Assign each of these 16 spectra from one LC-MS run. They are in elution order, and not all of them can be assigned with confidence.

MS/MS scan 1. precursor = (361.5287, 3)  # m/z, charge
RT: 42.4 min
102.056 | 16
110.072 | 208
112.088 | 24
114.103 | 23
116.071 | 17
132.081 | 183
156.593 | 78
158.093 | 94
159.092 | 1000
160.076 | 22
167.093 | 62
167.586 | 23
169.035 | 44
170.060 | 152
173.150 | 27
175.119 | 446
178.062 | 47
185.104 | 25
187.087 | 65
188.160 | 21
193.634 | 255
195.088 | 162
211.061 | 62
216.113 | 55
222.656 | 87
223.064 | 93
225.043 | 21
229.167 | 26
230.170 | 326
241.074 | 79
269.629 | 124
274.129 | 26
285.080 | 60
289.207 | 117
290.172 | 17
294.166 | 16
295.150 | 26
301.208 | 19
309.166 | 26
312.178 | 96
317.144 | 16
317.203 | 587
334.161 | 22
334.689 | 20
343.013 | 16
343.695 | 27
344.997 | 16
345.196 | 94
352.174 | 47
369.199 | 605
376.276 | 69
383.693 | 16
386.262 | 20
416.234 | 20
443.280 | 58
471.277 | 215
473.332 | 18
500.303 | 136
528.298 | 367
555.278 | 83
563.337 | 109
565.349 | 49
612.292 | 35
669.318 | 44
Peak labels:
y1: 175.119
y2: 312.178
y2^2: 156.593
y3: 369.199
y3^2: 185.104
y4: 555.278
y6: 669.318
y7^2: 383.693
b1: 317.203
b3: 471.277
b4: 528.298
y1-17: 158.093
y2-18: 294.166
y2-17: 295.150
y3-17: 352.174
y4-17^2: 269.629
a1: 289.207
a2: 386.262
a3: 443.280
a4: 500.303
internal-GH-28: 167.093
internal-GH: 195.088
H immonium: 110.072
R-17 immonium: 112.088
W immonium: 159.092
intact tag: 230.170
Peptide call: (+229.16)-SPGGWGHR
Assignment confidence: 99%
Theoretical neutral mass: 1081.5620 Da
Mass error: +2.1 ppm
Precursor neutral mass: 1081.564 Da

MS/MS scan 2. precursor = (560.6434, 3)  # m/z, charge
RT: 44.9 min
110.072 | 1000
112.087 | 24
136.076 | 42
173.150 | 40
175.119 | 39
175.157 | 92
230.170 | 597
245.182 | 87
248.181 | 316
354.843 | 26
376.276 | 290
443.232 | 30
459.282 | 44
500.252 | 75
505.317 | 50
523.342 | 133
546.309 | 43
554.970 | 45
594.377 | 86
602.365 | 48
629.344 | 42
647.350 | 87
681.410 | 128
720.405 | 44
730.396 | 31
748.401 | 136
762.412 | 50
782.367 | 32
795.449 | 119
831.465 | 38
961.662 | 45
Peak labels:
y1: 376.276
y2: 523.342
y3: 594.377
y4: 681.410
y5: 795.449
b2: 459.282
b3: 546.309
b4: 647.350
b5: 748.401
b6^2: 443.232
b7^2: 500.252
b4-18: 629.344
b5-18: 730.396
a5: 720.405
p-17^3: 554.970
H immonium: 110.072
intact tag: 230.170
Peptide call: (+229.16)-TQSTTHNSAFK(+229.16)
Assignment confidence: 99%
Theoretical neutral mass: 1678.9044 Da
Mass error: +2.3 ppm
Precursor neutral mass: 1678.908 Da

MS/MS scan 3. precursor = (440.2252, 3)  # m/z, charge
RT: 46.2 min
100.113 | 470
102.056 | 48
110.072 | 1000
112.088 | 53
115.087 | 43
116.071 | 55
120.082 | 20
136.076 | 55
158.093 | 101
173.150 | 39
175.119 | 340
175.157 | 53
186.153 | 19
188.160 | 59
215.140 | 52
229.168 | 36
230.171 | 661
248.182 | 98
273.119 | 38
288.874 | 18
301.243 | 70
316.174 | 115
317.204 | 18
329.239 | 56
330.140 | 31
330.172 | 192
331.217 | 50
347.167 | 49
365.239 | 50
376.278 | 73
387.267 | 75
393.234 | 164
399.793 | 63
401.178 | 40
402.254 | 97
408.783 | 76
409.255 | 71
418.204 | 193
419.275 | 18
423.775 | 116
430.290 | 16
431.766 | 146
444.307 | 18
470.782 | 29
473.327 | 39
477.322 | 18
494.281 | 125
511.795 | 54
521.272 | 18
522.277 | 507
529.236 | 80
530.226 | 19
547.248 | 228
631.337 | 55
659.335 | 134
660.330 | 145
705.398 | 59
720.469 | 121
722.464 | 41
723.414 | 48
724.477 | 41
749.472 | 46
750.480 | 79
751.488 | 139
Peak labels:
y1: 175.119
y3: 347.167
y4: 418.204
y5: 547.248
y6: 660.330
b1: 393.234
b2: 522.277
b3: 659.335
b3^2: 330.172
y1-17: 158.093
y2-17: 273.119
y3-17: 330.140
y4-17: 401.178
y5-18: 529.236
y5-17: 530.226
a1: 365.239
a2: 494.281
a3: 631.337
E immonium: 102.056
H immonium: 110.072
R-17 immonium: 112.088
Y immonium: 136.076
intact tag: 230.171
Peptide call: (+229.16)-YEHLEAGDR
Assignment confidence: 99%
Theoretical neutral mass: 1317.6516 Da
Mass error: +1.6 ppm
Precursor neutral mass: 1317.654 Da

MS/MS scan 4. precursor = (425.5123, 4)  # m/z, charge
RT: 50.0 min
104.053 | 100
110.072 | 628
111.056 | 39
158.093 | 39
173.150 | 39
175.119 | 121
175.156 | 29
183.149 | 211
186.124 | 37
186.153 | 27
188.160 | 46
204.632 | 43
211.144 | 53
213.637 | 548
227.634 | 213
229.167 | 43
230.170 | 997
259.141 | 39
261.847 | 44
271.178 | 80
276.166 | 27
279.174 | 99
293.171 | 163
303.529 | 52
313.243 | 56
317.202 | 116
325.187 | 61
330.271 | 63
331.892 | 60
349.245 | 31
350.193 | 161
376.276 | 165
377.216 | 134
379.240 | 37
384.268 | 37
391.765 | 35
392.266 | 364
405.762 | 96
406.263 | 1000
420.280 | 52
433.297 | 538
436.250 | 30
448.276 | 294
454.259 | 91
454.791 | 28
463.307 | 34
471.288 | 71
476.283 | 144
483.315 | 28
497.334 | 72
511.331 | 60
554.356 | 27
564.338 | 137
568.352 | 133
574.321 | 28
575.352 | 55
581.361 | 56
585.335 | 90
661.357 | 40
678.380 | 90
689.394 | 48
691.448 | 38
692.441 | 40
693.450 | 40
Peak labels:
y1: 376.276
y2: 433.297
y3: 564.338
y4: 678.380
b1: 317.202
b2: 454.259
b2^2: 227.634
b3^2: 406.263
b3^3: 271.178
b4^2: 454.791
b4^3: 303.529
b5^2: 511.331
b6^2: 568.352
b6^3: 379.240
y4-17: 661.357
b2-18: 436.250
internal-PL-28: 183.149
internal-PL: 211.144
internal-PLN: 325.187
M immonium: 104.053
H immonium: 110.072
intact tag: 230.170
Peptide call: (+229.16)-SHK(+229.16)PLNMGK(+229.16)
Assignment confidence: 99%
Theoretical neutral mass: 1698.0219 Da
Mass error: -1.1 ppm
Precursor neutral mass: 1698.020 Da
Probably co-isolated: (+229.16)-FAHNVVTTR [z=3] - y1 175.119, y2 276.166, y3 377.216, b2 448.276, y4 476.283, y5 575.352, b3 585.335, y6 689.394

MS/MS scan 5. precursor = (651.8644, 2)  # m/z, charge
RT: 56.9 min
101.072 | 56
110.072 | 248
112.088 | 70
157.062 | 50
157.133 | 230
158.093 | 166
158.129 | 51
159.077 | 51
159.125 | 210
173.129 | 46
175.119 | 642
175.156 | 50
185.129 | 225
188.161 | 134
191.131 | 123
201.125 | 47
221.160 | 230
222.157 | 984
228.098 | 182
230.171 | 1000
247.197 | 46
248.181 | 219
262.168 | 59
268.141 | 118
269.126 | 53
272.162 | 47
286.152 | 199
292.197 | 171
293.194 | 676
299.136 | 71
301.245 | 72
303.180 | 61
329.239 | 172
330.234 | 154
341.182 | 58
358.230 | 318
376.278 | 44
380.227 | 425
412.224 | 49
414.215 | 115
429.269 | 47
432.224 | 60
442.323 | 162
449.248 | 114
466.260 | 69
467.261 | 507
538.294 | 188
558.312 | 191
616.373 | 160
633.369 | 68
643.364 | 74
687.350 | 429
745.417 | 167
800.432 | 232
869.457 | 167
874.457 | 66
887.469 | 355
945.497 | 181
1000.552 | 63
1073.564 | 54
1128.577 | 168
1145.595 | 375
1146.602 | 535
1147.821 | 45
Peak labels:
y1: 175.119
y2: 303.180
y5: 616.373
y6: 745.417
y7: 874.457
y8: 945.497
b1: 358.230
b2: 429.269
b3: 558.312
b4: 687.350
b5: 800.432
b6: 887.469
b7: 1000.552
y1-17: 158.093
y2-17: 286.152
b6-18: 869.457
a1: 330.234
p-17^2: 643.364
Q immonium: 101.072
R-17 immonium: 112.088
intact tag: 230.171
Peptide call: (+229.16)-QAEELSLQR
Assignment confidence: 99%
Theoretical neutral mass: 1301.7142 Da
Mass error: +0.0 ppm
Precursor neutral mass: 1301.714 Da

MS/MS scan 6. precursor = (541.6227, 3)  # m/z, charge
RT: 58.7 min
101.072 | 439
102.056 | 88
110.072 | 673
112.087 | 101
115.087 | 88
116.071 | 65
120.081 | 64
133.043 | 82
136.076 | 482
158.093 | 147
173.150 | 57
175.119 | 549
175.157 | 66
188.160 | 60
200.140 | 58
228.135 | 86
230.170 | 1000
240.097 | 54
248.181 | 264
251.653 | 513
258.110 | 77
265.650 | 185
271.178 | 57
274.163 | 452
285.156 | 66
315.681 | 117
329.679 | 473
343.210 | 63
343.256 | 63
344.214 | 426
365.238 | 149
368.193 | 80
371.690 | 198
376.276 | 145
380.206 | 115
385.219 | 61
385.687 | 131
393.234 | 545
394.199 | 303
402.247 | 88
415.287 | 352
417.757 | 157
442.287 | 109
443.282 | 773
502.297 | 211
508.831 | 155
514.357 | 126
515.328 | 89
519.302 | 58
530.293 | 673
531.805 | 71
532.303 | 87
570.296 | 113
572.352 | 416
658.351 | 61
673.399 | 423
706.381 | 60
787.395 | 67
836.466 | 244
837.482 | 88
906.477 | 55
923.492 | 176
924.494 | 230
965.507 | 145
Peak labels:
y1: 175.119
y3: 402.247
y4: 515.328
y5: 572.352
y6: 673.399
y7: 836.466
y8: 965.507
b1: 393.234
b2: 530.293
b2^2: 265.650
b3: 658.351
b3^2: 329.679
b4: 787.395
b4^2: 394.199
y1-17: 158.093
y2-17: 271.178
y3-17: 385.219
b4-17^2: 385.687
a1: 365.238
a2: 502.297
internal-LN-28: 200.140
internal-LN: 228.135
internal-QE-18: 240.097
internal-QE: 258.110
internal-GLN: 285.156
Q immonium: 101.072
E immonium: 102.056
H immonium: 110.072
R-17 immonium: 112.087
Y immonium: 136.076
intact tag: 230.170
Peptide call: (+229.16)-YHQEYTGLNLR
Assignment confidence: 99%
Theoretical neutral mass: 1621.8415 Da
Mass error: +2.9 ppm
Precursor neutral mass: 1621.846 Da

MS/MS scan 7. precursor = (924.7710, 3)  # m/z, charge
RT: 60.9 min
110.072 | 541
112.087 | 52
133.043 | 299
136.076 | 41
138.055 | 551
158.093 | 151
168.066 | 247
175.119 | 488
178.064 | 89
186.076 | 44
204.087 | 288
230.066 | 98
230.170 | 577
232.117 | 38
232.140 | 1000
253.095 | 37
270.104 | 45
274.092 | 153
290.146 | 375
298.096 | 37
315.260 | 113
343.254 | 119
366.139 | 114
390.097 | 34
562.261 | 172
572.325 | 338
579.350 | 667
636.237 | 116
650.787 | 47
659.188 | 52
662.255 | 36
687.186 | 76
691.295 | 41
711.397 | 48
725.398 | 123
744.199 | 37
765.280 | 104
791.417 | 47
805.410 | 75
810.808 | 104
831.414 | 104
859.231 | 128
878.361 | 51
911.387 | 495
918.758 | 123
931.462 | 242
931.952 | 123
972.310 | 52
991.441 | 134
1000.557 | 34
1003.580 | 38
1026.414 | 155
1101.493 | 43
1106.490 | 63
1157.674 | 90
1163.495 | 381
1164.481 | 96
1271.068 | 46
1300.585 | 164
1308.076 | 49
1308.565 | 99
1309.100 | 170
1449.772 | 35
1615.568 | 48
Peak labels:
y1: 175.119
y2: 232.140
y5: 562.261
y6: 691.295
y8: 911.387
y9: 1026.414
y11^2: 662.255
b1: 343.254
b3: 572.325
b6^2: 579.350
b8^2: 725.398
b9^2: 805.410
b11^2: 931.462
y1-17: 158.093
a1: 315.260
p-18^3: 918.758
internal-HD: 253.095
internal-C(+57.02)H-28: 270.104
internal-C(+57.02)H: 298.096
H immonium: 110.072
R-17 immonium: 112.087
C(cam) immonium: 133.043
Y immonium: 136.076
intact tag: 230.170
Peptide call: (+229.16)-LNDK(+229.16)LDYEC(+57.02)HDGYESQDGR
Assignment confidence: 99%
Theoretical neutral mass: 2771.2863 Da
Mass error: +1.8 ppm
Precursor neutral mass: 2771.291 Da

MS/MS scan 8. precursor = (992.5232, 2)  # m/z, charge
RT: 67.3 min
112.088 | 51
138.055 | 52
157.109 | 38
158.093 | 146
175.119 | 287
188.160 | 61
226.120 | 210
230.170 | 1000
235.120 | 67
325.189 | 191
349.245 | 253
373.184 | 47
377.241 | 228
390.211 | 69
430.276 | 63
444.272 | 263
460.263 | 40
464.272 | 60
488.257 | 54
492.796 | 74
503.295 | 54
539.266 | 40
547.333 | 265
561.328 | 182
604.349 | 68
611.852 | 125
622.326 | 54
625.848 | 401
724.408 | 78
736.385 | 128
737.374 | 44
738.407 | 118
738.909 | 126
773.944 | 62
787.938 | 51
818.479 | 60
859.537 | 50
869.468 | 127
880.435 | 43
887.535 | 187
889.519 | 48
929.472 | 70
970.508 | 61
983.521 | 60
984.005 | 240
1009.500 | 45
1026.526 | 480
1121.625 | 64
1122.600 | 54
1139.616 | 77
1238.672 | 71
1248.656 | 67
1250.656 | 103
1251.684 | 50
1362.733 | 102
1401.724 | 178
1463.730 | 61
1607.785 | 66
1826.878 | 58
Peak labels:
y1: 175.119
y4: 390.211
y5: 503.295
y6: 604.349
y8: 818.479
y9: 889.519
y13: 1248.656
y17: 1607.785
b1: 377.241
b2: 464.272
b5: 736.385
b7: 880.435
y1-18: 157.109
y1-17: 158.093
y4-17: 373.184
a1: 349.245
p-18^2: 983.521
p-17^2: 984.005
R-17 immonium: 112.088
intact tag: 230.170
Peptide call: (+229.16)-FSGTNSGNTATLTISGAR
Assignment confidence: 99%
Theoretical neutral mass: 1983.0224 Da
Mass error: +4.7 ppm
Precursor neutral mass: 1983.032 Da

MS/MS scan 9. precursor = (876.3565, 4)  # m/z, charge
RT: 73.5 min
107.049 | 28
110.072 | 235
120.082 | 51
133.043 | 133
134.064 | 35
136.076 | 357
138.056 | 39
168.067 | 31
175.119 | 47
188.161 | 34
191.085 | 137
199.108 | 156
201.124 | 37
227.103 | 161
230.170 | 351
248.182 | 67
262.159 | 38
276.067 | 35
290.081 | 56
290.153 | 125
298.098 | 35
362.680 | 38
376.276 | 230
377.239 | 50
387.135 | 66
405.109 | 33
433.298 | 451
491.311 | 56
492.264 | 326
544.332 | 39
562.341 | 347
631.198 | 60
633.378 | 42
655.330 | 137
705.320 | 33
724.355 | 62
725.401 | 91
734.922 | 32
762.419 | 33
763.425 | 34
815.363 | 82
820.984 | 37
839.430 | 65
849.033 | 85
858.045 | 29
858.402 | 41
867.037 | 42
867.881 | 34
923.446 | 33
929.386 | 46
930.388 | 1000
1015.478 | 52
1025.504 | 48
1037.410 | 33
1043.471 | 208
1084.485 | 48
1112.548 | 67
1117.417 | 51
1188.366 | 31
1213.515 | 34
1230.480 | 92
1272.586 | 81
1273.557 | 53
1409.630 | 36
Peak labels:
y1: 376.276
y2: 433.298
y3: 562.341
y4: 725.401
y7: 1025.504
y8: 1112.548
y9: 1272.586
y10: 1409.630
y10^2: 705.320
y15^2: 1037.410
y16^2: 1117.417
y18^2: 1230.480
b1: 377.239
b2: 492.264
b3: 655.330
b4: 815.363
b5: 930.388
b6: 1043.471
y3-18: 544.332
a6: 1015.478
internal-PE-28: 199.108
internal-PE: 227.103
internal-C(+57.02)D: 276.067
internal-EC(+57.02): 290.081
internal-HC(+57.02): 298.098
internal-PEC(+57.02): 387.135
internal-C(+57.02)ED: 405.109
H immonium: 110.072
F immonium: 120.082
C(cam) immonium: 133.043
Y immonium: 136.076
intact tag: 230.170
Peptide call: (+229.16)-FDYC(+57.02)DIPEC(+57.02)EDEC(+57.02)MHC(+57.02)SGENYEGK(+229.16)
Assignment confidence: 99%
Theoretical neutral mass: 3501.3970 Da
Mass error: -0.0 ppm
Precursor neutral mass: 3501.397 Da

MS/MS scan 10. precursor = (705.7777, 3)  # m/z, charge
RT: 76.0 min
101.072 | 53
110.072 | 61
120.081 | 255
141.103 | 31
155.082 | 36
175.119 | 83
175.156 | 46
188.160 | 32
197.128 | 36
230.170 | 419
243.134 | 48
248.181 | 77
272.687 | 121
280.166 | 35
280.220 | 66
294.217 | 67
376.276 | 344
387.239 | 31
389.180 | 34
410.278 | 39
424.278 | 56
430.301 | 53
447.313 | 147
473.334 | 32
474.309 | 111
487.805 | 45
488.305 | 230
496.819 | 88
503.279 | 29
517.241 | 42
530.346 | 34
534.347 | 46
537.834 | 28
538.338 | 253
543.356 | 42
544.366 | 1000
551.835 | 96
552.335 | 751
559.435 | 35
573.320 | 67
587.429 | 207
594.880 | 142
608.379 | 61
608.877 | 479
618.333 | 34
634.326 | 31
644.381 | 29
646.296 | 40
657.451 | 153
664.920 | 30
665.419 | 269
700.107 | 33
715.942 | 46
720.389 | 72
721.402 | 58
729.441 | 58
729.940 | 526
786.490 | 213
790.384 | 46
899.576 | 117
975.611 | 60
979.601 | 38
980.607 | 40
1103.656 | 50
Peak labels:
y1: 376.276
y2: 473.334
y3: 544.366
y3^2: 272.687
y4: 657.451
p-17^3: 700.107
intact tag: 230.170
Peptide call: (+229.16)-VILYTITLTNPLAPK(+229.16)
Assignment confidence: 75%
Precursor neutral mass: 2114.311 Da

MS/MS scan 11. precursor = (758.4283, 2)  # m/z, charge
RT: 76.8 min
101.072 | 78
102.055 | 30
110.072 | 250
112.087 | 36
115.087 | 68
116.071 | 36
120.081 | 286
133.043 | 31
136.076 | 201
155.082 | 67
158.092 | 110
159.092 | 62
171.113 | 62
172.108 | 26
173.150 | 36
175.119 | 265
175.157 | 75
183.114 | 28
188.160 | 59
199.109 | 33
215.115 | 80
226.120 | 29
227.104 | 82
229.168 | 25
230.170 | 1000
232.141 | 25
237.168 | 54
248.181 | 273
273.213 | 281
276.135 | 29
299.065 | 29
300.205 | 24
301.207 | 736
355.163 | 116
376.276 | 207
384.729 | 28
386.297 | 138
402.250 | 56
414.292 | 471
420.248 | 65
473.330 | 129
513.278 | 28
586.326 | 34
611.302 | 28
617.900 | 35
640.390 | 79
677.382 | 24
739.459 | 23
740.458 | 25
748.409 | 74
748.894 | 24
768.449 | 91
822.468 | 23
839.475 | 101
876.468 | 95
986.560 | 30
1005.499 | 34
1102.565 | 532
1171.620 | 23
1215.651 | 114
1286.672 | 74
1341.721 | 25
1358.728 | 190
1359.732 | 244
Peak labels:
y1: 175.119
y2: 232.141
y4: 402.250
y6: 677.382
y7: 748.409
y8: 876.468
y9: 1005.499
y10: 1102.565
y11: 1215.651
b1: 301.207
b2: 414.292
b4: 640.390
b5: 768.449
b6: 839.475
b7: 986.560
b9: 1171.620
b11: 1341.721
y1-17: 158.092
y2-17: 215.115
y5-17: 513.278
b6-17: 822.468
a1: 273.213
a2: 386.297
internal-GL: 171.113
internal-PE-28: 199.109
internal-PE: 227.104
internal-FQ: 276.135
internal-PEQ: 355.163
Q immonium: 101.072
E immonium: 102.055
R-17 immonium: 112.087
F immonium: 120.081
intact tag: 230.170
Peptide call: (+229.16)-ALPEQAFQGLGR
Assignment confidence: 99%
Theoretical neutral mass: 1514.8408 Da
Mass error: +0.8 ppm
Precursor neutral mass: 1514.842 Da

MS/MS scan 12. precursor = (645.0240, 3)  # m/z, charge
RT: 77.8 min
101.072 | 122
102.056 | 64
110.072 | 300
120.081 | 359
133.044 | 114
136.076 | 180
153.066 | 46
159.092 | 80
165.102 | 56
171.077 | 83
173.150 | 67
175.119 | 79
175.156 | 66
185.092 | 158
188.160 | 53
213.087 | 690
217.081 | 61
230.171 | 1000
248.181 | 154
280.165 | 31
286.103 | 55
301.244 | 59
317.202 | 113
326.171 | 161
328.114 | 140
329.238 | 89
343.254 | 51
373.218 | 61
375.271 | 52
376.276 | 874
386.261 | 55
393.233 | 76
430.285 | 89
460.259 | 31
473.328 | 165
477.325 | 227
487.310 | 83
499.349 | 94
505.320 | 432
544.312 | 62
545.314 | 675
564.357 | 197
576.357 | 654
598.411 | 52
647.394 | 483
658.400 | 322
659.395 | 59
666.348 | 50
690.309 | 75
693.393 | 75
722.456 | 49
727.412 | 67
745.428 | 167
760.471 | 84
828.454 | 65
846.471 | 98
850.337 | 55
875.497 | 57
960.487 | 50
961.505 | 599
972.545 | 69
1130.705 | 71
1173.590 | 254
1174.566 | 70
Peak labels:
y1: 376.276
y2: 505.320
y3: 576.357
y4: 647.394
y5: 760.471
y6: 875.497
y7: 972.545
b1: 317.202
b2: 430.285
b3: 545.314
b4: 658.400
b5: 745.428
b6: 846.471
b7: 961.505
b9: 1173.590
y2-18: 487.310
y3-17^2: 280.165
b5-18: 727.412
b6-18: 828.454
internal-DP-28: 185.092
internal-DP: 213.087
internal-TD: 217.081
internal-PDL: 326.171
internal-DPD: 328.114
E immonium: 102.056
intact tag: 230.171
Peptide call: (+229.16)-SLDLSTDPDLAAEK(+229.16)
Assignment confidence: 99%
Theoretical neutral mass: 1932.0457 Da
Mass error: +2.3 ppm
Precursor neutral mass: 1932.050 Da

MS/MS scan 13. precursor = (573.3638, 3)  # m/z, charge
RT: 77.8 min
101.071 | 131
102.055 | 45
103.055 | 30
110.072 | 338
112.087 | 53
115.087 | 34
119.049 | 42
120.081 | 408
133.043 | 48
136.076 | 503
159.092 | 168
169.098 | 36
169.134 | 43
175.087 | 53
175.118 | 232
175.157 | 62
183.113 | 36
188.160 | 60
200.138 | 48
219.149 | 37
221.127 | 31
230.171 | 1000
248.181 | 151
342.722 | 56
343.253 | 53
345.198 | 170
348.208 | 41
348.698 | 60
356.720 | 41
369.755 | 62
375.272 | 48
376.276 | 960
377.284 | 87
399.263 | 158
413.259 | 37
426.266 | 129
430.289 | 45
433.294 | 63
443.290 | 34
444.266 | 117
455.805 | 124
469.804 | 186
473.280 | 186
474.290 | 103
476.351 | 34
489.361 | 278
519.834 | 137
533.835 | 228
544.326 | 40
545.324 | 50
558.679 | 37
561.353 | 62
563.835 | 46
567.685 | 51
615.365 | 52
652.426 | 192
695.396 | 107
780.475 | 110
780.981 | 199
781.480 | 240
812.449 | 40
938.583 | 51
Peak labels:
y1: 376.276
y2: 489.361
y3: 652.426
y4: 780.475
b2: 443.290
b5^2: 356.720
b6^2: 413.259
b7: 938.583
b7^2: 469.804
b8^2: 533.835
b9^2: 615.365
b2-17: 426.266
b5-17: 695.396
b5-17^2: 348.208
p-17^3: 567.685
internal-ATIL: 399.263
Q immonium: 101.071
R-17 immonium: 112.087
Y immonium: 136.076
intact tag: 230.171
Peptide call: (+229.16)-GRPATILQYLK(+229.16)
Assignment confidence: 99%
Theoretical neutral mass: 1717.0656 Da
Mass error: +2.3 ppm
Precursor neutral mass: 1717.070 Da

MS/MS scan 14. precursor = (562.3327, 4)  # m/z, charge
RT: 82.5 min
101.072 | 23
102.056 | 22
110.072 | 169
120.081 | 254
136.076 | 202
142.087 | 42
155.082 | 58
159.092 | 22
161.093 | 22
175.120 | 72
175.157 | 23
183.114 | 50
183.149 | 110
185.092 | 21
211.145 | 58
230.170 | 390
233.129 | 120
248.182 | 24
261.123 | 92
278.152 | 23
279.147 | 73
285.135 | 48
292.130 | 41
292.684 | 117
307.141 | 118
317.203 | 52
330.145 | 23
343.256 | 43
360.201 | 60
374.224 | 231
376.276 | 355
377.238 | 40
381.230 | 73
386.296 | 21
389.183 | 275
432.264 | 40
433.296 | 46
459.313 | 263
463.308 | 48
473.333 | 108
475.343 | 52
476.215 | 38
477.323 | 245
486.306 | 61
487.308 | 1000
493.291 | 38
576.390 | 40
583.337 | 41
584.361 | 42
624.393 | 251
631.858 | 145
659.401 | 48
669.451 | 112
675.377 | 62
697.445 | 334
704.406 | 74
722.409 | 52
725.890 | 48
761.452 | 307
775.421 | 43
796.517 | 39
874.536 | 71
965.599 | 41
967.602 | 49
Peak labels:
y1: 376.276
y2: 477.323
y3: 624.393
y4: 761.452
y4^2: 381.230
y5: 874.536
y7^2: 583.337
y8^2: 631.858
y9^2: 675.377
b1: 317.203
b2: 374.224
b3: 487.308
b4: 584.361
b5: 697.445
b6: 796.517
y6-17^2: 493.291
a3: 459.313
a5: 669.451
internal-IP-28: 183.149
internal-SP: 185.092
internal-IP: 211.145
internal-PY-28: 233.129
internal-PY: 261.123
internal-HF: 285.135
internal-YQ: 292.130
internal-PYQ: 389.183
internal-SPYQ: 476.215
Q immonium: 101.072
H immonium: 110.072
F immonium: 120.081
Y immonium: 136.076
intact tag: 230.170
Peptide call: (+229.16)-SGIPIVTSPYQIHFTK(+229.16)
Assignment confidence: 99%
Theoretical neutral mass: 2245.2876 Da
Mass error: +6.3 ppm
Precursor neutral mass: 2245.302 Da

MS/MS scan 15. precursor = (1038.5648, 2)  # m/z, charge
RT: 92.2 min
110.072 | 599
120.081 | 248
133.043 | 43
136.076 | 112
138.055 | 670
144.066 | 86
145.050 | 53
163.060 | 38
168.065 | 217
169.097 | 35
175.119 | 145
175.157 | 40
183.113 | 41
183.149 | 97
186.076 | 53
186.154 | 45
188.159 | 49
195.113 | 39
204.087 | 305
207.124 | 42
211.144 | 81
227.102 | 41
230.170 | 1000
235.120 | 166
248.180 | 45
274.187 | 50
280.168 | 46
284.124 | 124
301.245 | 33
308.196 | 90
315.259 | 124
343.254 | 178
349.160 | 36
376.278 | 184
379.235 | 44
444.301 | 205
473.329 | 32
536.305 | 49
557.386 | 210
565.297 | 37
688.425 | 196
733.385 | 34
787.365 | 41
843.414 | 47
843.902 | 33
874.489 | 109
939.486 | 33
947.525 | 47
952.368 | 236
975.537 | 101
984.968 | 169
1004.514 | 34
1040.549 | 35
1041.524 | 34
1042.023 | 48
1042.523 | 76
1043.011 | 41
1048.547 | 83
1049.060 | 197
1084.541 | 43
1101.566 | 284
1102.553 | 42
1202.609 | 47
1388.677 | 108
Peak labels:
y1: 175.119
y9: 1004.514
y10: 1101.566
y11: 1202.609
y12: 1388.677
b1: 343.254
b2: 444.301
b3: 557.386
b4: 688.425
b5: 874.489
b6: 975.537
y10-17: 1084.541
a1: 315.259
Y immonium: 136.076
intact tag: 230.170
Peptide call: (+229.16)-ITIMWTPPQSPVTGYR
Assignment confidence: 99%
Theoretical neutral mass: 2075.1077 Da
Mass error: +3.6 ppm
Precursor neutral mass: 2075.115 Da

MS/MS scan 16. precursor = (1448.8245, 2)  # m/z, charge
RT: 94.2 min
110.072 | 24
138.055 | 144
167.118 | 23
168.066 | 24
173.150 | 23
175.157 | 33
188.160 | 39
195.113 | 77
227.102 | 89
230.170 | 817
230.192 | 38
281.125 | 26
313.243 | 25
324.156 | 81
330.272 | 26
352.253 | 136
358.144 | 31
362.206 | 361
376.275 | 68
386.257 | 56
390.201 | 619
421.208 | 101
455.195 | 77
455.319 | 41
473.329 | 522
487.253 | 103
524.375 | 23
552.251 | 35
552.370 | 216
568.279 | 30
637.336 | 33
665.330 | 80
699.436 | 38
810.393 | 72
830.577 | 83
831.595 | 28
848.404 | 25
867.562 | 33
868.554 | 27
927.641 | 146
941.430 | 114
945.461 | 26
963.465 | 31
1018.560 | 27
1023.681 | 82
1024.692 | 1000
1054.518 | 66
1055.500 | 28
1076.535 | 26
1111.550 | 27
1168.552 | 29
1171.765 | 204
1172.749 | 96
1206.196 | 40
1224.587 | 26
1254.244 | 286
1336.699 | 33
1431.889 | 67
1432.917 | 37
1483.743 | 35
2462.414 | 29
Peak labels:
y1: 376.275
y2: 473.329
y3: 830.577
y4: 927.641
y5: 1024.692
y6: 1171.765
y8: 1431.889
y19^2: 1254.244
b1: 390.201
b2: 487.253
b5: 810.393
b6: 941.430
b7: 1054.518
b8: 1111.550
b9: 1168.552
y2-18: 455.319
a1: 362.206
internal-PP-28: 167.118
internal-PP: 195.113
internal-PE: 227.102
internal-PPE: 324.156
internal-PEM: 358.144
internal-PPPE: 421.208
internal-PPEM: 455.195
internal-PPPEM: 552.251
internal-PPK(+229.16): 552.370
internal-PPEML: 568.279
internal-PPPEML: 665.330
internal-FPPK(+229.16): 699.436
intact tag: 230.170
Peptide call: (+229.16)-C(+57.02)PPPEMLGGPSIFIFPPK(+229.16)PK(+229.16)
Assignment confidence: 99%
Theoretical neutral mass: 2895.6363 Da
Mass error: -0.7 ppm
Precursor neutral mass: 2895.634 Da

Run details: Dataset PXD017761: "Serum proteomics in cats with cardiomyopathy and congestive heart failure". Source species: Felis catus. Serum proteins reduced (DTT), alkylated (IAA), acetone-precipitated, trypsin-digested, TMT sixplex labelled with pooled internal standard (126); nanoLC C18 120 min gradient on Q Exactive Plus, positive DDA Top8, HCD. The digestion used trypsin.